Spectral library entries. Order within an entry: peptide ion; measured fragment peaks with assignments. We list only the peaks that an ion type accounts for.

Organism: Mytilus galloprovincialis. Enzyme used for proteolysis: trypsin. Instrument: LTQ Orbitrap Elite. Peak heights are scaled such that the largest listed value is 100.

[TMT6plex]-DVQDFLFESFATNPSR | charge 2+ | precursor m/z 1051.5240
<112.09, 8> (Imm-R-NH3)|<120.08, 50> (Imm-F)|<175.12, 26> (y1)|<230.17, 31> (tag ion)|<245.12, 16> (y2-NH3)|<341.19, 9> (y3-H2O)|<342.18, 37> (y3-NH3)|<345.20, 99> (b1)|<359.20, 17> (y3)|<416.27, 33> (a2)|
<444.27, 19> (b2)|<456.22, 22> (y4-NH3)|<572.32, 19> (b3)|<687.35, 100> (b4)|<834.42, 55> (b5)|<947.50, 21> (b6)|<1155.54, 24> (y10)|<1415.69, 27> (y12)
Assignment confidence: high, 99%

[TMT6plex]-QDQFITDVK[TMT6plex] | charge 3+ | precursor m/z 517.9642
<120.08, 73> (Imm-F)|<230.17, 55> (tag ion)|<358.23, 23> (b1)|<376.28, 59> (y1)|<473.26, 100> (b2)|<475.34, 40> (y2)|<573.32, 27> (a3)|<590.37, 20> (y3)|<601.31, 95> (b3)|<691.42, 46> (y4)|
<720.39, 40> (a4)|<748.38, 56> (b4)
Assignment confidence: high, 99%

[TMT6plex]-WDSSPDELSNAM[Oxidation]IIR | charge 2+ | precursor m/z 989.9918
<158.09, 11> (y1-NH3)|<175.12, 50> (y1)|<230.17, 100> (tag ion)|<271.18, 13> (y2-NH3)|<273.12, 6> (internal SNA)|<288.20, 8> (y2)|<342.13, 9> (internal PDE)|<384.26, 6> (y3-NH3)|<388.25, 18> (a1)|<401.29, 9> (y3)|
<416.25, 12> (b1)|<531.28, 60> (b2)|<555.36, 6> (y5-CH4SO)|<590.31, 12> (a3)|<618.30, 9> (b3)|<677.34, 21> (a4)|<705.34, 44> (b4)|<756.44, 7> (y7-CH4SO)|<869.52, 15> (y8-CH4SO)|<917.42, 41> (b6)|
<998.56, 37> (y9-CH4SO)|<1046.46, 40> (b7)|<1131.55, 8> (a8)|<1159.54, 11> (b8)|<1246.57, 14> (b9)|<1384.70, 31> (y13-CH4SO)|<1499.72, 12> (y14-CH4SO)
Assignment confidence: high, 99%

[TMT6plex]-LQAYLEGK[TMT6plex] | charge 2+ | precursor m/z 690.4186
<136.08, 5> (Imm-Y)|<230.17, 100> (tag ion)|<315.26, 23> (a1)|<343.25, 30> (b1)|<363.17, 4> (internal QAY)|<376.28, 6> (y1)|<433.30, 23> (y2)|<443.32, 7> (a2)|<471.31, 39> (b2)|<514.35, 10> (a3)|
<542.35, 25> (b3)|<544.33, 2> (y3-H2O)|<562.34, 17> (y3)|<675.42, 19> (y4)|<677.42, 11> (a4)|<688.39, 2> (b4-NH3)|<705.41, 26> (b4)|<790.50, 3> (a5)|<818.50, 12> (b5)|<838.49, 14> (y5)|
<909.52, 9> (y6)|<947.54, 5> (b6)|<1004.55, 2> (b7)|<1020.55, 2> (y7-NH3)|<1037.58, 6> (y7)|<1379.83, 12> (precursor)
Assignment confidence: high, 99%

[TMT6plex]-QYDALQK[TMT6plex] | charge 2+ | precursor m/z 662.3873
<101.07, 3> (Imm-Q)|<136.08, 5> (Imm-Y)|<230.17, 100> (tag ion)|<330.23, 17> (a1)|<358.23, 25> (b1)|<376.28, 23> (y1)|<487.30, 2> (y2-NH3)|<493.30, 5> (a2)|<504.33, 12> (y2)|<521.29, 6> (b2)|
<617.42, 6> (y3)|<636.32, 43> (b3)|<688.45, 14> (y4)|<707.36, 21> (b4)|<792.44, 4> (a5)|<803.48, 5> (y5)|<820.44, 12> (b5)
Assignment confidence: high, 98%